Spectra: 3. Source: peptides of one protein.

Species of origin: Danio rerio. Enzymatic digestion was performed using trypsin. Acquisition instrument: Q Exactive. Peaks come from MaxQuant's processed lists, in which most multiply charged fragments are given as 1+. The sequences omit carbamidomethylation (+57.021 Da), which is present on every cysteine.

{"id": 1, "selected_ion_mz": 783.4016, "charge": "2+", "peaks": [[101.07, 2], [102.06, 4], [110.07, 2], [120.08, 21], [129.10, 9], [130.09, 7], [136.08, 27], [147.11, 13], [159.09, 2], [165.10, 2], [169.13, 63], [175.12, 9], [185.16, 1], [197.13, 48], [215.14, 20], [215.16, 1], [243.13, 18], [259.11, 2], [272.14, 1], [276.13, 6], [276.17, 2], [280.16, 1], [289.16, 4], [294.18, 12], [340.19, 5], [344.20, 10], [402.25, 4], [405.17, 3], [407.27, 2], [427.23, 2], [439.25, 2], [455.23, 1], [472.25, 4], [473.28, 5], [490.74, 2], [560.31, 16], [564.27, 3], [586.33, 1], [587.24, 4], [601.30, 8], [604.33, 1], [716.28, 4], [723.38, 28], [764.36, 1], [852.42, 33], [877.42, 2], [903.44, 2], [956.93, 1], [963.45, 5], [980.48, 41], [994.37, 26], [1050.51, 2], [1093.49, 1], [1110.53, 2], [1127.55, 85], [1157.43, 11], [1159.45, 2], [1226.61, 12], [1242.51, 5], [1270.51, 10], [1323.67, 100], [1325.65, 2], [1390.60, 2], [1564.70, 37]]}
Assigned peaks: 175.12: y(1) +R; 289.16: y(2) +N; 402.25: y(3) +L; 473.28: y(4) +A; 560.31: y(5) +S; 723.38: y(6) +Y; 852.42: y(7) +E; 980.48: y(8) +Q; 490.74: y(8)^2; 1127.55: y(9) +F; 564.27: y(9)^2; 1226.61: y(10) +V; 1323.67: y(11) +P; 243.13: b(2) +LE; 340.19: b(3) +P; 439.25: b(4) +V; 586.33: b(5) +F; 272.14: y(2)-17; 963.45: y(8)-17; 1110.53: y(9)-17; 215.14: a(2); 169.13: int PV-28; 197.13: int PV; 276.13: int FQ; 344.20: int PVF; 405.17: int FQE; 472.25: int PVFQ; 764.36: int PVFQEY; 101.07: imm. Q; 102.06: imm. E; 120.08: imm. F; 136.08: imm. Y
Best hit: LEPVFQEYSALNR
Match confidence: near certain, 99%

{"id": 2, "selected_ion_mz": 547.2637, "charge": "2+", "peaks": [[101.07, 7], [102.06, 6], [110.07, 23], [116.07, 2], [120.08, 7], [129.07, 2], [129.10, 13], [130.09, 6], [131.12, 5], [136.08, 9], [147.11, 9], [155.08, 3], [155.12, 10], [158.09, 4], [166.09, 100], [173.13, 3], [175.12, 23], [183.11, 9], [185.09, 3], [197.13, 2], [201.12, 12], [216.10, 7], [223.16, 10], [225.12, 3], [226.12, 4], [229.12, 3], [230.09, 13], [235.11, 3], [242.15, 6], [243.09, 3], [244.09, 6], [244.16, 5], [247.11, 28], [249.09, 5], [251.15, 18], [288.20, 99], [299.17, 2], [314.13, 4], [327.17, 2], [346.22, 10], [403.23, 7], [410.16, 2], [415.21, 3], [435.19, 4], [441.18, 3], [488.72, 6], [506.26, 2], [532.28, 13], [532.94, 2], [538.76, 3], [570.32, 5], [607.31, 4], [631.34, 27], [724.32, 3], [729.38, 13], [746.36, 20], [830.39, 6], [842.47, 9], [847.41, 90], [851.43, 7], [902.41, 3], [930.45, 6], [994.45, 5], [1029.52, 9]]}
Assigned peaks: 175.12: y(1) +R; 288.20: y(2) +L; 403.23: y(3) +D; 532.28: y(4) +E; 631.34: y(5) +V; 746.36: y(6) +D; 847.41: y(7) +T; 994.45: y(8) +M[+15.9949]; 247.11: b(2) +VM[+15.9949]; 158.09: y(1)-17; 830.39: y(7)-17; 415.21: y(7)-18^2; 930.45: y(8)-64; 488.72: y(8)-18^2; 183.11: b(2)-64; 201.12: int VE-28; 229.12: int VE; 249.09: int M[+15.9949]T; 102.06: imm. E
Best hit: VM[+15.9949]TDVEDLR
Match confidence: near certain, 99%

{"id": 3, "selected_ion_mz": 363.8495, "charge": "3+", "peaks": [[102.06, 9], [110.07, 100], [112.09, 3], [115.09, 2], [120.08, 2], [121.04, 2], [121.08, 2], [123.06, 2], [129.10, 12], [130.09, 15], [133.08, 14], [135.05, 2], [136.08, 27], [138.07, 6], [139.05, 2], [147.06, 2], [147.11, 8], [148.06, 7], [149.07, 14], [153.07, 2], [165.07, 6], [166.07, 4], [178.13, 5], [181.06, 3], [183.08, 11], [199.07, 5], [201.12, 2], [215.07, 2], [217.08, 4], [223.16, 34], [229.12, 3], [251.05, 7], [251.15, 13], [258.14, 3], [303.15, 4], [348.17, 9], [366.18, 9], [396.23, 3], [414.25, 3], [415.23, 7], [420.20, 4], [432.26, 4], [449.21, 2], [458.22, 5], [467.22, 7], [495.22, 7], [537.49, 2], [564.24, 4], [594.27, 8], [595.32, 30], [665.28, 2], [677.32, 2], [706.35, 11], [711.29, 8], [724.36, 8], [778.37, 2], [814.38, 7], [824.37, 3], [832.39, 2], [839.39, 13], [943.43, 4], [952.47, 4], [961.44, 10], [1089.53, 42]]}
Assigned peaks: 147.11: y(1) +K; 432.26: y(3) +RE; 595.32: y(4) +Y; 724.36: y(5) +E; 839.39: y(6) +D; 420.20: y(6)^2; 952.47: y(7) +I; 251.15: b(2) +HI; 366.18: b(3) +D; 495.22: b(4) +E; 814.38: b(6) +YR; 943.43: b(7) +E; 129.10: y(1)-18; 130.09: y(1)-17; 258.14: y(2)-18; 414.25: y(3)-18; 415.23: y(3)-17; 706.35: y(5)-18; 348.17: b(3)-18; 223.16: a(2); 467.22: a(4); 1089.53: p; 201.12: int ID-28; 229.12: int ID; 449.21: int EYR; 564.24: int DEYR; 102.06: imm. E; 110.07: imm. H; 112.09: imm. R-17; 136.08: imm. Y
Best hit: HIDEYREK
Match confidence: near certain, 99%

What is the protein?
Apolipoprotein A-Ia (apoa1a, O42363).

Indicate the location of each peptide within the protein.
VMTDVEDLR (106-114), HIDEYREK (131-138), LEPVFQEYSALNR (139-151).

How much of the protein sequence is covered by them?
The covered part amounts to 30 of 262 residues (11%).